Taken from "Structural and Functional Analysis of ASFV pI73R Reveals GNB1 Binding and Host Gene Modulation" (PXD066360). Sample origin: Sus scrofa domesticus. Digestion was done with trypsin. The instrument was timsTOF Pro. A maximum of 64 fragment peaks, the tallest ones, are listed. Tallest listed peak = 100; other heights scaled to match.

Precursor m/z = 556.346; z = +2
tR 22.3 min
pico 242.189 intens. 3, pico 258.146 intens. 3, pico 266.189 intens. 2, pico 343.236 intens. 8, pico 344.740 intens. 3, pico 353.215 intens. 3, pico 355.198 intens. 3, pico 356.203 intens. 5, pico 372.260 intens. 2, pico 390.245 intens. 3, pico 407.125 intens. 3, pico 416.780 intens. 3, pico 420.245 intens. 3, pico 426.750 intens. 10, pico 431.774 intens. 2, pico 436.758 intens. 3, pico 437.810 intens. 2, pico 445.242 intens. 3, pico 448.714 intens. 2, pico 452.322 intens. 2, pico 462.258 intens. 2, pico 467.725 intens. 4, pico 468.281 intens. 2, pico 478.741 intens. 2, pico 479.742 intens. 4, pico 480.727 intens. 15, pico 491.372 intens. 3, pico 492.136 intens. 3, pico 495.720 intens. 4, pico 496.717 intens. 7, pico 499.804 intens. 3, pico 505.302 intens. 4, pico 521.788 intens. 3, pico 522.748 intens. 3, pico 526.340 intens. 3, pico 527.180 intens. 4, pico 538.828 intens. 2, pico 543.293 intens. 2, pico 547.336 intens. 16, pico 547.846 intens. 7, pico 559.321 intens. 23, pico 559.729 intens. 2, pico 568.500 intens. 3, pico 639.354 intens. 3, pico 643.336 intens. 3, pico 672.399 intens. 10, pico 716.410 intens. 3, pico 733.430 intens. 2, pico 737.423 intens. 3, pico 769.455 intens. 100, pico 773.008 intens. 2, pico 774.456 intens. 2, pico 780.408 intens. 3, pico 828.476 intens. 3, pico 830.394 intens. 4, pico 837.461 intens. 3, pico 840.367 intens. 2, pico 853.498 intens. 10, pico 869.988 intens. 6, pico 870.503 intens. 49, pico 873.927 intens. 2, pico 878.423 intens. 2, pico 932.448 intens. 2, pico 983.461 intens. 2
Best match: IKTPIPSSLR [almost certain, 99%]
Mods: none | Intensity explained: 56% | Observed mass: 1110.677 Da
Fragment matches: 242.189 -> b2; 343.236 -> b3; 426.750 -> y8-H2O^2; 445.242 -> y4-NH3; 462.258 -> y4; 499.804 -> y9^2; 547.336 -> precursor-H2O^2; 559.321 -> y5; 672.399 -> y6; 769.455 -> y7; 870.503 -> y8